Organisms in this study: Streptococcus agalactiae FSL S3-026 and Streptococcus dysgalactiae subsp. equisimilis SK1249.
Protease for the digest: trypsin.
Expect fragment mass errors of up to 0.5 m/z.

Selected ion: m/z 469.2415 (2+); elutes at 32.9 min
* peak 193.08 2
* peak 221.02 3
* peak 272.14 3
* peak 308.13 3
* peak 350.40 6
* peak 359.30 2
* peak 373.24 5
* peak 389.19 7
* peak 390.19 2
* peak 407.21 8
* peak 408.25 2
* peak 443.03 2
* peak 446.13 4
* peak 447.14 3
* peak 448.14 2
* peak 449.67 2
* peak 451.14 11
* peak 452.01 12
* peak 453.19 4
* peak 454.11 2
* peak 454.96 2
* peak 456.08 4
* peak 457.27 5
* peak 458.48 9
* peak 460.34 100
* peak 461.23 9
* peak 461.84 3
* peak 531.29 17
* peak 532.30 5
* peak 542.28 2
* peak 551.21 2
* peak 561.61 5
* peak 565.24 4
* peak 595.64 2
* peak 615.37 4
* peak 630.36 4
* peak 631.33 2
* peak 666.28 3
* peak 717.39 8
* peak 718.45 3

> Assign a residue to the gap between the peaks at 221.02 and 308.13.
Here the gap is 87.11, a match for serine (S) with its residue mass of 87.03.

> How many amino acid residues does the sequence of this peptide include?
Length: 9 residues.

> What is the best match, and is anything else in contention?
#1 GYSVGTTPR (prob. 99%)

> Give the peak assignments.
{"193.08": "a2", "221.02": "b2", "272.14": "y2", "308.13": "b3", "359.30": "y7(2+)", "373.24": "y3", "389.19": "b4-18", "390.19": "b4-18 isotope", "407.21": "b4", "408.25": "b4 isotope", "446.13": "b5-18", "457.27": "y4-17", "460.34": "precursor-18(2+)", "531.29": "y5", "532.30": "y5 isotope", "565.24": "b6", "630.36": "y6", "631.33": "y6 isotope", "666.28": "b7", "717.39": "y7", "718.45": "y7 isotope"}

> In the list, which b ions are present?
b2, b3, b4, b6 and b7.